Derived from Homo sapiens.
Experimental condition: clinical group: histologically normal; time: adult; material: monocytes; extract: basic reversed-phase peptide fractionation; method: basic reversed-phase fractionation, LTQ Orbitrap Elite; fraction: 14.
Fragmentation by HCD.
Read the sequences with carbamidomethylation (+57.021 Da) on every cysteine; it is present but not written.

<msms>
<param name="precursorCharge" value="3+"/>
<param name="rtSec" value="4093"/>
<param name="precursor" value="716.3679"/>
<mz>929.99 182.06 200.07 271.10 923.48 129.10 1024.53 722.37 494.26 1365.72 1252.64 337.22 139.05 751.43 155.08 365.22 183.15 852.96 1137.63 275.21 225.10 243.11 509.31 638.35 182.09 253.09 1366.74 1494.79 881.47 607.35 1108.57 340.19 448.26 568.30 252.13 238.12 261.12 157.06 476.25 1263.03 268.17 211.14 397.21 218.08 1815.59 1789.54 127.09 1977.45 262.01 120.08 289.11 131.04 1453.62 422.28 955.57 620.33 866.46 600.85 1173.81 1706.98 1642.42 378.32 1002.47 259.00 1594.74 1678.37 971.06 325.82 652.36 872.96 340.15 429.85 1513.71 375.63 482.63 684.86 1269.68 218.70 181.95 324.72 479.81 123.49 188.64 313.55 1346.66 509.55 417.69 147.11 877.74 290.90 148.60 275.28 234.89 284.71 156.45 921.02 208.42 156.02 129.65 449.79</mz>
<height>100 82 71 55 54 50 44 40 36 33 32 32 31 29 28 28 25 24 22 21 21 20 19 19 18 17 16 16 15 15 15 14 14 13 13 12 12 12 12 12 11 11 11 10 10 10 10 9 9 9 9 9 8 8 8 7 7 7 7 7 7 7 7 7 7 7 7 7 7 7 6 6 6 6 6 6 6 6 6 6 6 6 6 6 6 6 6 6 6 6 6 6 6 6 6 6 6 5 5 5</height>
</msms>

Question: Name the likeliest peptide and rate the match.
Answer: (carb)-SSAPGPLELDLTGDLESFKK, 99%

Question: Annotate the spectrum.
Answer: F immonium at 120.08, int(PG-CO) at 127.09, y1-H2O at 129.10, b1 at 131.04, y1 at 147.11, int(PG) at 155.08, int(PL-CO) at 183.15, b2-H2O at 200.07, int(PL) at 211.14, b2 at 218.08, int(PGP) at 252.13, a3 at 261.12, int(GPL) at 268.17, b3-H2O at 271.10, y2 at 275.21, b3 at 289.11, int(PLE) at 340.19, int(PGPL) at 365.22, int(GPLE) at 397.21, y3 at 422.28, int(PGPLE) at 494.26, y4 at 509.31, int(PLELD) at 568.30, int(PGPLEL) at 607.35, y5-H2O at 620.33, y5 at 638.35, y6 at 751.43, y15^2 at 852.96, y7 at 866.46, y16-NH3^2 at 872.96, y16^2 at 881.47, y8 at 923.48, y17^2 at 929.99, y9 at 1024.53, y11 at 1252.64, y12 at 1365.72